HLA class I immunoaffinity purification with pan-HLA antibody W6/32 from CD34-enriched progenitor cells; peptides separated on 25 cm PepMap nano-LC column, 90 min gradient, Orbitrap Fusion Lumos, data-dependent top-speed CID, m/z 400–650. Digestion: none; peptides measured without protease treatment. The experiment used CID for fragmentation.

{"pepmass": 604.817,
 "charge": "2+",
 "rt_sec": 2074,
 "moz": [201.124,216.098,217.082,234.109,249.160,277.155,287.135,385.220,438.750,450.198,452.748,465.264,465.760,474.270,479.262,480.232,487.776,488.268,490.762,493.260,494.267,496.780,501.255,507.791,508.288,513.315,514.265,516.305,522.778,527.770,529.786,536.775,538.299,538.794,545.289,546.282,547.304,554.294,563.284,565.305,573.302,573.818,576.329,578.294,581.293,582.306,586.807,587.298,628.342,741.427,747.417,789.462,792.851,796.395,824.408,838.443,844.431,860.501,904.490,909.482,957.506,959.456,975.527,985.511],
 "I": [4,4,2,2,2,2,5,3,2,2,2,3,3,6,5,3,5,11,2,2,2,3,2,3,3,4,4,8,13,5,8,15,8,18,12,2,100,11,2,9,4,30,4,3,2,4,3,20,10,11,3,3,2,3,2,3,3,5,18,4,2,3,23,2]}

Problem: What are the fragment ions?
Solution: y2 +NT (234.11); y5 +LYA (581.29); y8(2+) +RKD (490.76); y9(2+) +I (547.30); b3 +DIR (385.22); b4 +K (513.32); b5 +D (628.34); b6 +L (741.43); b7 +Y (904.49); b7(2+) (452.75); b8 +A (975.53); b8(2+) (488.27); b9(2+) +N (545.29); y2-H2O (216.10); y2-NH3 (217.08); y3-H2O (287.14); y4-H2O (450.20); y5-H2O (563.28); y9-H2O(2+) (538.30); y9-NH3(2+) (538.79); b8-H2O(2+) (479.26); b9-NH3(2+) (536.78); a2 (201.12); internal LY-CO (249.16); internal LY (277.16)

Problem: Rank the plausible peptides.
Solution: DIRKDLYANT
Certainty: high, 99%

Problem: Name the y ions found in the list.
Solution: y2, y5, y8 and y9.

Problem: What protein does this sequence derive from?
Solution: Actin, cytoplasmic 2 (ACTG1, P63261), residues 288 to 297; number of other genes with the same peptide: 2.

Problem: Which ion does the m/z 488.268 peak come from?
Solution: At m/z 488.268: b8(2+), corresponding to the first 8 residues (DIRKDLYA), charge 2+.